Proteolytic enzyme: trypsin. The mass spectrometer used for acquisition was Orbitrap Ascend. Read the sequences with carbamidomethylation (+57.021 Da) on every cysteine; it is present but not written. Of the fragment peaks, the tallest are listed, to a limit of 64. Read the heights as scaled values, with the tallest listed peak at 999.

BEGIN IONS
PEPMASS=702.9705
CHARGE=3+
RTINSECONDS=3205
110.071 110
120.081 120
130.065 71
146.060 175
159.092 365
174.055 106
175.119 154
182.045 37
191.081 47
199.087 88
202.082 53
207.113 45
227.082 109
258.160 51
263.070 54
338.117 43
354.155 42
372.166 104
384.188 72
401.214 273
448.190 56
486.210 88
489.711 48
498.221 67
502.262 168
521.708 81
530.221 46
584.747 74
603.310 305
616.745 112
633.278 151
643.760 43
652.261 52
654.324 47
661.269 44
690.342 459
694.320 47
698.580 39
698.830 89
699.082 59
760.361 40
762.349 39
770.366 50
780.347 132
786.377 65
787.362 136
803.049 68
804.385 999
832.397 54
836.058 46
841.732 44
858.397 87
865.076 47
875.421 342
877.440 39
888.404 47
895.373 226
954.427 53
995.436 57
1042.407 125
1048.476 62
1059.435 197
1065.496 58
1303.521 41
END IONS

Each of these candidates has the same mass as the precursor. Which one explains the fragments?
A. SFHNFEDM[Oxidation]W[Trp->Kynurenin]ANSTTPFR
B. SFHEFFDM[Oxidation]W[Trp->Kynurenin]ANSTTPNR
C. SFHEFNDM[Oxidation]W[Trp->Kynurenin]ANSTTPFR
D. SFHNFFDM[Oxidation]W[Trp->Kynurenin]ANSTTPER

Which one? D, SFHNFFDM[Oxidation]W[Trp->Kynurenin]ANSTTPER. Ion matches (b and y): 4 for A, 2 for B, 2 for C and 19 for D.

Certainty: 0.90
Peak identities:
ion	m/z
H immonium	110.071
F immonium	120.081
W immonium	159.092
y1	175.119
internal NS	202.082
a2	207.113
internal DM[Oxidation]	263.070
internal M[Oxidation]W[Trp->Kynurenin]	338.117
b3-H2O	354.155
b3	372.166
y3-NH3	384.188
y3	401.214
b7++	448.190
b4	486.210
y4	502.262
b8++	521.708
y5	603.310
b9++	616.745
b5	633.278
b10++	652.261
y6	690.342
b6	780.347
y7-H2O	786.377
y7-NH3	787.362
y7	804.385
y8-NH3	858.397
y8	875.421
b7	895.373
b8	1042.407
y9-NH3	1048.476
y9	1065.496
b10	1303.521